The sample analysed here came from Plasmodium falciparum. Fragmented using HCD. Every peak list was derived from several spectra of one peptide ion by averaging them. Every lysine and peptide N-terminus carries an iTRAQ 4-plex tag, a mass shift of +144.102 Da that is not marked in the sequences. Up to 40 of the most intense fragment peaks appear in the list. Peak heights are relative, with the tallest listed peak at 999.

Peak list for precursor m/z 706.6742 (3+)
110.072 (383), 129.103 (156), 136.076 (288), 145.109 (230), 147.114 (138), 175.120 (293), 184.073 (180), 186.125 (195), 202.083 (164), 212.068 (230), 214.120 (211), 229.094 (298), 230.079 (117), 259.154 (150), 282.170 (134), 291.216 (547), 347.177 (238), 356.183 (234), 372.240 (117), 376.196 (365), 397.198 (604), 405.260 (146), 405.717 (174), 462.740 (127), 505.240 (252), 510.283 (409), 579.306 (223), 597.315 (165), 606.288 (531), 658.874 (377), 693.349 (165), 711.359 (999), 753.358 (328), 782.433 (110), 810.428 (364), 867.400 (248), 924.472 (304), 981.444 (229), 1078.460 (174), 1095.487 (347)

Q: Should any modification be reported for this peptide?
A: None to report.

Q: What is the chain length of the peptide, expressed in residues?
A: Its length is 17 residues.

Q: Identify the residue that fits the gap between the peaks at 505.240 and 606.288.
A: The separation is 101.048, consistent with threonine (T) at residue mass 101.048.

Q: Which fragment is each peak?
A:
711.359,b5
397.198,b2
606.288,y5
510.283,b3
110.072,imm(H)
376.196,y3
810.428,b6
1095.487,y9
753.358,y6
924.472,b7
229.094,internal NN
175.120,y1
505.240,y4
867.400,y7
347.177,b5-H2O++
356.183,b5++
145.109,tag ion
981.444,y8
579.306,b4-H2O
214.120,internal NV
186.125,internal NV-CO
184.073,internal SN-H2O
1078.460,y9-NH3
405.717,b6++
693.349,b5-H2O
597.315,b4
202.083,internal SN
282.170,b1
462.740,b7++
782.433,a6

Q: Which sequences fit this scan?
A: {"HDISNVNVNNNFTESNR": "almost certain"}

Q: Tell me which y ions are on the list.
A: y1, y3, y4, y5, y6, y7, y8 and y9.

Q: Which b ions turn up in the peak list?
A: b1, b2, b3, b4, b5, b6 and b7.

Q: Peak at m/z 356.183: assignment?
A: m/z: 356.183 | Ion: b5++ | Description: the first 5 residues (HDISN), charge 2+